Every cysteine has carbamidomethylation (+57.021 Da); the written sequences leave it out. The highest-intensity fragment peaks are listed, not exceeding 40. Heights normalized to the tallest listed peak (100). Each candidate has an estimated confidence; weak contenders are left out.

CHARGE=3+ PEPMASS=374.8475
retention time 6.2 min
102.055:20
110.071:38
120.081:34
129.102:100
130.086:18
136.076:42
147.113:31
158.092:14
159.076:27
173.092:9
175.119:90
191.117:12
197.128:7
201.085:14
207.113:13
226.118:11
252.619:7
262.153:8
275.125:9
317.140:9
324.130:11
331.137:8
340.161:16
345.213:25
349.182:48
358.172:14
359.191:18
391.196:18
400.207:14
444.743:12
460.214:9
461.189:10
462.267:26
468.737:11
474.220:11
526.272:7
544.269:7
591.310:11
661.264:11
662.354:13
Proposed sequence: DAHHAELSSR - secure
Molecular formula: C45H71N17O17
Calculated mass: 1121.5214 Da
Mass error: -0.6 ppm
Bond coverage: 8 of 9
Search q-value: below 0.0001
Observed mass: 1121.521 Da
Residues the ladder does not order: D1-A2
What each peak is:
102.055: immonium E
110.071: immonium H
158.092: y1-NH3
159.076: a2
173.092: internal-AE-CO
175.119: y1
201.085: internal-AE
262.153: y2
275.125: internal-HH
324.130: b3
331.137: b6++
349.182: y3
400.207: y7++
461.189: b4
462.267: y4
468.737: y8++
591.310: y5
661.264: b6
662.354: y6

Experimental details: Species of origin: Marchantia polymorpha. Sample details: run type: fraction series; material: thallus with rhizoids; pooled conditions: Tak-1, Tak-2, Mpfer-1, Mpmri-1; extract: strong cation exchange fractionation; fraction: SCX fraction 8. Peptides were generated by digestion with trypsin. Instrument = Q Exactive Plus; fragmentation = HCD.